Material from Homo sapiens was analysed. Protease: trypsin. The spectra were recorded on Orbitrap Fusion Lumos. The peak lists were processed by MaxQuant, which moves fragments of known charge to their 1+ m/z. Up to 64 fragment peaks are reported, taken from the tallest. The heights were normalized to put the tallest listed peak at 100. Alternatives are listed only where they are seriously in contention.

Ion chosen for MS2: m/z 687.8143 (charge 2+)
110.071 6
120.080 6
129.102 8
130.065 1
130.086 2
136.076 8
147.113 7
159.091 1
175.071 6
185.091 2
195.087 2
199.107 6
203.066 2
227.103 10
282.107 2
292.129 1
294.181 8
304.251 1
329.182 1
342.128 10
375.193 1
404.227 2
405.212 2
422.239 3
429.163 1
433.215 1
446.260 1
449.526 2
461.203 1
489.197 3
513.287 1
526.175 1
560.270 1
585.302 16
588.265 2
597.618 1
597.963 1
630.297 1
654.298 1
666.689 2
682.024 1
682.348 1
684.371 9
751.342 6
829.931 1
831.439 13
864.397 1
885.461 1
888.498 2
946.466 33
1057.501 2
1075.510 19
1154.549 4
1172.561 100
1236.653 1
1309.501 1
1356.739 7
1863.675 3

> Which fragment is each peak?
120.080 -> imm F, 129.102 -> y(1)-H2O, 130.086 -> y(1)-NH3, 136.076 -> imm Y, 147.113 -> y(1), 175.071 -> a(2), 185.091 -> int(SP), 199.107 -> int(PE-CO), 203.066 -> b(2), 227.103 -> int(PE), 282.107 -> b(3)-H2O, 292.129 -> int(YQ), 294.181 -> y(2), 342.128 -> int(PED), 404.227 -> y(3)-H2O, 405.212 -> y(3)-NH3, 422.239 -> y(3), 429.163 -> b(4), 489.197 -> int(PEDF), 526.175 -> b(5)-H2O, 585.302 -> y(4), 588.265 -> int(PEDFV), 630.297 -> y(10) 2+, 684.371 -> y(5), 831.439 -> y(6), 946.466 -> y(7), 1057.501 -> y(8)-H2O, 1075.510 -> y(8), 1154.549 -> y(9)-H2O, 1172.561 -> y(9)

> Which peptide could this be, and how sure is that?
DSPEDFVYQFK
ID confidence: 0.99

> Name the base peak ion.
m/z 1172.561: y(9), the last 9 residues (PEDFVYQFK), charge 1+.

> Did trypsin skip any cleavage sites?
No.